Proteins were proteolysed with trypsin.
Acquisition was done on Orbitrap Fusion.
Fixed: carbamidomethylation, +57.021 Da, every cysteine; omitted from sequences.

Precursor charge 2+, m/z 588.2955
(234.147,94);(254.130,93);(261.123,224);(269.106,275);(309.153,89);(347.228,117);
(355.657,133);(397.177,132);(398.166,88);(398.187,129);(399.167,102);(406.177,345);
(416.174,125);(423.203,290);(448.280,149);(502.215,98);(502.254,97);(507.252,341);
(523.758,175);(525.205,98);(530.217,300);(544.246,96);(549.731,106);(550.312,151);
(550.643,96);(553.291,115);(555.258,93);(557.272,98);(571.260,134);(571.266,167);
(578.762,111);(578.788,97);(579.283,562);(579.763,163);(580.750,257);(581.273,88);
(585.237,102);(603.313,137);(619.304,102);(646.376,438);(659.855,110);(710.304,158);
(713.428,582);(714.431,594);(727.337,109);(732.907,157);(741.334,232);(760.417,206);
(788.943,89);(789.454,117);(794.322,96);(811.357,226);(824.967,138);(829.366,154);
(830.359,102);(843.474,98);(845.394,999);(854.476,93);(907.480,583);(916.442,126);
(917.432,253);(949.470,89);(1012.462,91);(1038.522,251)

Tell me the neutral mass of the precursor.
First m/z − 1.00728, then × 2: 1174.576 Da.

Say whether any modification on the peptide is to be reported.
No, there is none to report.

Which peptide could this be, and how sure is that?
HMFNPTTISK
Conf.: very high, 99%
Other possibilities: none found

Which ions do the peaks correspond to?
234.147 y2, 269.106 b2, 347.228 y3, 355.657 b6-18^2, 398.166 b3-18, 406.177 b7-18^2, 416.174 b3, 448.280 y4, 530.217 b4, 646.376 y6, 710.304 b6-18, 760.417 y7, 811.357 b7-18, 829.366 b7, 907.480 y8, 1012.462 b9-17, 1038.522 y9

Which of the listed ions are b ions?
b2, b3, b4 and b7.